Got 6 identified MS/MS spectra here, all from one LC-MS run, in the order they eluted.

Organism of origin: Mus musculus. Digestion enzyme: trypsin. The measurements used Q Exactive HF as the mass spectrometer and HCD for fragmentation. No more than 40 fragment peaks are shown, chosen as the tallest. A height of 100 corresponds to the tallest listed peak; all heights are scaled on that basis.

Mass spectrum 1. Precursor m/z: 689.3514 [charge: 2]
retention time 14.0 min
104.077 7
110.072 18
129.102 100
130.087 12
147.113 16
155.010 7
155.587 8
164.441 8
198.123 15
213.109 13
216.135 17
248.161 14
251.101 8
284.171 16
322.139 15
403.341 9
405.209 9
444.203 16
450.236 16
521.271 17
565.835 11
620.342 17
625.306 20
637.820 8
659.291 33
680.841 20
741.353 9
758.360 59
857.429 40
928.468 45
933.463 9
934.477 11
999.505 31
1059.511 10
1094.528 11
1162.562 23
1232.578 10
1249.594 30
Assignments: 147.113 = y1, 284.171 = y2, 444.203 = y3, 659.291 = y5, 758.360 = y6, 857.429 = y7, 928.468 = y8, 999.505 = y9, 1162.562 = y10, 1249.594 = y11, 625.306 = y11(2+), 216.135 = b2, 450.236 = b4, 521.271 = b5, 620.342 = b6, 1094.528 = b10, 129.102 = y1-H2O, 130.087 = y1-NH3, 1232.578 = y11-NH3, 198.123 = b2-H2O, 680.841 = prec-NH3(2+), 251.101 = int. SY, 322.139 = int. SYA, 110.072 = H immonium
Ranked matches:
1) KSYAAVVTNC(cam)HK - near certain, 99%
Neutral mass: 1376.688 Da

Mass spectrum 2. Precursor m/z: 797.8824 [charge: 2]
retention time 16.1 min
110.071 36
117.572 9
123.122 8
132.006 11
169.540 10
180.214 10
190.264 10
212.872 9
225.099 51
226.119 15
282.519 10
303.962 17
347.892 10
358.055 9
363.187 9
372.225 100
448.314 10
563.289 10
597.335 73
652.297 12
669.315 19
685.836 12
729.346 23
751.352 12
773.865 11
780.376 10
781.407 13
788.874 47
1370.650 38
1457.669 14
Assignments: 363.187 = y3, 652.297 = y6, 751.352 = y7, 1370.650 = y13, 685.836 = y13(2+), 1457.669 = y14, 729.346 = y14(2+), 225.099 = b2, 788.874 = prec-H2O(2+), 110.071 = H immonium
Ranked matches:
1) HSGPSSYKVGTMSEK - very likely, 90%
Source protein: Four and a half LIM domains protein 1 (Fhl1, A2AEX8)
Protein positions: 6-20
Neutral mass: 1593.750 Da

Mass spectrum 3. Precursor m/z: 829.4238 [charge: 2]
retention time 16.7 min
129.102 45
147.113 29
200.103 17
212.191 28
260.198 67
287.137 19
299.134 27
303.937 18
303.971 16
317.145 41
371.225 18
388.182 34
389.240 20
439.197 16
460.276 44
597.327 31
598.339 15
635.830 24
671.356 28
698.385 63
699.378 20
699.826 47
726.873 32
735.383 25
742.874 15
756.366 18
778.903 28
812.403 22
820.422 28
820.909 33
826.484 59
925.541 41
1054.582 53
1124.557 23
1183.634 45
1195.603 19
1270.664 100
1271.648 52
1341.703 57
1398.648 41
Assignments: 147.113 = y1, 260.198 = y2, 389.240 = y3, 460.276 = y4, 597.327 = y5, 698.385 = y6, 826.484 = y7, 925.541 = y8, 1054.582 = y9, 1183.634 = y10, 1270.664 = y11, 635.830 = y11(2+), 1341.703 = y12, 671.356 = y12(2+), 735.383 = y13(2+), 778.903 = y14(2+), 317.145 = b3, 388.182 = b4, 1398.648 = b13, 699.826 = b13(2+), 756.366 = b14(2+), 129.102 = y1-H2O, 371.225 = y3-H2O, 726.873 = y13-NH3(2+), 299.134 = b3-H2O, 820.422 = prec-H2O(2+), 820.909 = prec-NH3(2+), 200.103 = int. QA, 287.137 = int. SQA, 439.197 = int. THAE
Ranked matches:
1) TSQASEEVKTHAEIK - near certain, 99%
Source protein: Titin (Ttn, A2ASS6)
Protein positions: 34817-34831
Neutral mass: 1656.833 Da

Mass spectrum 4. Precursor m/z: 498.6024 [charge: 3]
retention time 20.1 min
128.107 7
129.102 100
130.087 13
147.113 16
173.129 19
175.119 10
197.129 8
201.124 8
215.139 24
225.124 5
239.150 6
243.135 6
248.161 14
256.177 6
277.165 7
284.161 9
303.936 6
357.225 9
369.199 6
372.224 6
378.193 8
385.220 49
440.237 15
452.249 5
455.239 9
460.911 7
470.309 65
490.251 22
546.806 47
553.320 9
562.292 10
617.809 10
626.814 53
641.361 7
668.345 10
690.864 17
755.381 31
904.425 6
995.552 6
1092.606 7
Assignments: 147.113 = y1, 248.161 = y2, 562.292 = y10(2+), 626.814 = y11(2+), 690.864 = y12(2+), 460.911 = y12(3+), 129.102 = y1-H2O, 130.087 = y1-NH3, 617.809 = y11-H2O(2+)
Ranked matches:
1) LKETDRMSIATTK - very likely, 90%
Source protein: Titin (Ttn, A2ASS6)
Protein positions: 30477-30489
Neutral mass: 1492.785 Da
Probably co-isolated: VTTVPPEKPATPQK/3 at m/z 498.28, with 201.124 = b2, 372.224 = y3, 641.361 = y6, 995.552 = y9, 1092.606 = y10

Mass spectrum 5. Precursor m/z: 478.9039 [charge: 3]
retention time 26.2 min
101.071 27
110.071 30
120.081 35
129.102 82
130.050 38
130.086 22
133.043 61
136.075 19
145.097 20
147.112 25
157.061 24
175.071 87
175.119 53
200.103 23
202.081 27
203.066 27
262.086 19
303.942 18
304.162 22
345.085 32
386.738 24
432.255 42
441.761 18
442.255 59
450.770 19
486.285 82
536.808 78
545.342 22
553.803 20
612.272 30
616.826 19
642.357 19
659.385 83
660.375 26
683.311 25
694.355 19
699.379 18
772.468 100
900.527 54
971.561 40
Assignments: 175.119 = y1, 304.162 = y2, 432.255 = y3, 545.342 = y4, 659.385 = y5, 772.468 = y6, 386.738 = y6(2+), 900.527 = y7, 450.770 = y7(2+), 971.561 = y8, 486.285 = y8(2+), 536.808 = y9(2+), 616.826 = y10(2+), 203.066 = b2, 642.357 = y5-NH3, 441.761 = y7-H2O(2+), 442.255 = y7-NH3(2+), 345.085 = b3-H2O, 175.071 = a2, 200.103 = int. AQ, 262.086 = int. C(cam)T, 101.071 = Q immonium, 133.043 = C(cam) immonium
Ranked matches:
1) DSC(cam)TAQLNIKER - near certain, 99%
Source protein: Titin (Ttn, A2ASS6)
Protein positions: 9122-9133
Neutral mass: 1433.690 Da

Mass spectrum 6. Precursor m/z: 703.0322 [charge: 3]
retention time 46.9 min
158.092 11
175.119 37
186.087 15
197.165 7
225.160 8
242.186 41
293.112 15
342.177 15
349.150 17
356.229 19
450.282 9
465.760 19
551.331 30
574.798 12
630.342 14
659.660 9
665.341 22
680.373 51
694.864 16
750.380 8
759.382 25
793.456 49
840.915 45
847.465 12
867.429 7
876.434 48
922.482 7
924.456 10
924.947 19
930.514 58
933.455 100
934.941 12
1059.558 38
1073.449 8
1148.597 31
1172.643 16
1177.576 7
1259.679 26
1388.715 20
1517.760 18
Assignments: 175.119 = y1, 450.282 = y3, 551.331 = y4, 680.373 = y5, 793.456 = y6, 930.514 = y7, 465.760 = y7(2+), 1059.558 = y8, 1172.643 = y9, 1259.679 = y10, 630.342 = y10(2+), 1388.715 = y11, 694.864 = y11(2+), 1517.760 = y12, 759.382 = y12(2+), 840.915 = y13(2+), 876.434 = y14(2+), 933.455 = y15(2+), 665.341 = y16(3+), 242.186 = b2, 356.229 = b3, 1177.576 = b10, 158.092 = y1-NH3, 750.380 = y12-H2O(2+), 867.429 = y14-H2O(2+), 924.456 = y15-H2O(2+), 924.947 = y15-NH3(2+), 225.160 = b2-NH3, 186.087 = int. NA, 293.112 = int. YE, 349.150 = int. NAY
Ranked matches:
1) LKNAYEESLEHLETFKR - near certain, 99%
Neutral mass: 2106.075 Da